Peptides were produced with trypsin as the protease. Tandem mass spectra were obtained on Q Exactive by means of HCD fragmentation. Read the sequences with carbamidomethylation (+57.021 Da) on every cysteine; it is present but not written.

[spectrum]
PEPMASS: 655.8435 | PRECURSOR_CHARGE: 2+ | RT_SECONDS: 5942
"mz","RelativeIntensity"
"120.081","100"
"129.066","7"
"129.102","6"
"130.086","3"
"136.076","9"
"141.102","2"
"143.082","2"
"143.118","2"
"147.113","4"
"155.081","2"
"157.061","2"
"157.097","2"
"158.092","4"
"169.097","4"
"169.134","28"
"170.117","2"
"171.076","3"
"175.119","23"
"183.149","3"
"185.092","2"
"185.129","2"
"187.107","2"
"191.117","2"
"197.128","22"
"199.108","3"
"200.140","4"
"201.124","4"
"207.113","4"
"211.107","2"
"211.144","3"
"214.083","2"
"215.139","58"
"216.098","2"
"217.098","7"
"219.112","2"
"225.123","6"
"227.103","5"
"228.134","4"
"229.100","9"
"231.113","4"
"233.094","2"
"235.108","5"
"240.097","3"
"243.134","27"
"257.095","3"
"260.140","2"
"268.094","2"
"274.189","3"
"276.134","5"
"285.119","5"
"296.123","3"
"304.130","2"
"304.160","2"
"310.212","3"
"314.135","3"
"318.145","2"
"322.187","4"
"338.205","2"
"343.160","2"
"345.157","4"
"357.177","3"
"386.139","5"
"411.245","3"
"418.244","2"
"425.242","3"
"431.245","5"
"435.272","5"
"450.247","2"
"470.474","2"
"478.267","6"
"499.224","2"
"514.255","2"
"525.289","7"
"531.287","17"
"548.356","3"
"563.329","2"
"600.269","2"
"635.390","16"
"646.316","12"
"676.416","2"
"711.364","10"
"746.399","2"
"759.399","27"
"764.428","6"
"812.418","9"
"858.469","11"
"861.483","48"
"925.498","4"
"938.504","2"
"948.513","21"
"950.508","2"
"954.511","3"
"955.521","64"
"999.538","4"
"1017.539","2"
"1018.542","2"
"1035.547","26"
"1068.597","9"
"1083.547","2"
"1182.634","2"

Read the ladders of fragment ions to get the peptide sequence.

The precursor at m/z 655.8435, charge 2+, has a neutral mass of 1309.672 Da.

Start at 19.018 (water plus a proton) and follow the y series from the C-terminus:
y1 175.119: +156.101 = R
y2 322.187: +147.068 = F
y3 435.272: +113.085 = L/I
y4 548.356: +113.084 = L/I
y5 635.390: +87.034 = S
y6 764.428: +129.038 = E
y7 861.483: +97.055 = P
y8 948.513: +87.030 = S
y9 1035.547: +87.034 = S
Gap between the last y ion and the whole peptide (MH+): 275.13 = a gap (could be F + Q, or K + M(+15.99), in either order)

b ions in order from the N-terminus, measured from a proton (1.007):
b 129.066: +128.059 = a gap (could be Q, or A + G, in either order)
b 276.134: +147.068 = F

Together the steps give {128.059}FSSPESLLFR, with each open stretch written as its mass. Leu and Ile weigh the same, so both are written L.

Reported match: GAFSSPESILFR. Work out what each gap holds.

128.059 Da is GA, whose residues add up to 128.059.
Its calculated mass is 1309.667 Da, and the precursor gives 1309.672.

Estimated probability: 0.99
Ion assignments: immonium F (120.081), b2+ (129.066), y1-NH3+ (158.092), y1+ (175.119), b3+ (276.134), SPE-H2O internal (296.123), SPE internal (314.135), y2+ (322.187), b4-H2O+ (345.157), y3-NH3+ (418.244), y7++ (431.245), y3+ (435.272), y4+ (548.356), y5+ (635.390), y6+ (764.428), y7+ (861.483), y8+ (948.513), y9-H2O+ (1017.539), y9-H2O+ isotope (1018.542), y9+ (1035.547)